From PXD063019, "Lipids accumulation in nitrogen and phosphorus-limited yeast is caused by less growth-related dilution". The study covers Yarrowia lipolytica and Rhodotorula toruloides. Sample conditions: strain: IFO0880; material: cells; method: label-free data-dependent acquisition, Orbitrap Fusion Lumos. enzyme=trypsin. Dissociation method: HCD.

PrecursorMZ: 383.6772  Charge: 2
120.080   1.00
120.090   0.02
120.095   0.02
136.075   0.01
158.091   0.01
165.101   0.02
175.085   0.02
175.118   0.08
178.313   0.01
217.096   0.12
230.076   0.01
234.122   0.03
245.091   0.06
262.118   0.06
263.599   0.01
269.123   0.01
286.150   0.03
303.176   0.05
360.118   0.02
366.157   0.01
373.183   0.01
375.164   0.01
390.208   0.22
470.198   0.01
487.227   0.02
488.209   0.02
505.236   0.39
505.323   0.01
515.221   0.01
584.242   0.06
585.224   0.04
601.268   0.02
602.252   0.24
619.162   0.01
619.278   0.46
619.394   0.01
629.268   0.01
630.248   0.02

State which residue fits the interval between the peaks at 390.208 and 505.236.
Gap 115.028: aspartate (D), residue mass 115.027.

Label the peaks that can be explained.
y1 +R 175.118
y3 +QS 390.208
y4 +D 505.236
y6 +GG 619.278
b3 +FGG 262.118
y1-NH3 158.091
y3-NH3 373.183
y4-H2O 487.227
y4-NH3 488.209
y6-H2O 601.268
y6-NH3 602.252
a3 234.122
prec-NH3 2+ 375.164
GGD internal 230.076
immonium F 120.080

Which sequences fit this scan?
FGGDQSR (0.85); or FGGDSQR (0.10)
The peaks leave doubt about the order of one residue pair.

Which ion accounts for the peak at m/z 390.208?
Assignment for m/z 390.208: y3, i.e. the last 3 residues (QSR), charge 1+.

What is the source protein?
BY PROTMAP: gi|342321228|gb|EGU13163.1| Nucleoporin-interacting protein NIC96 [Rhodotorula glutinis ATCC 204091] (FGENESH: predicted gene_7.4, A0A0K3CFL4, Rhodotorula toruloides), residues 1706 to 1712; it is shared, with other genes numbering 3.

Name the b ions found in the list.
b3.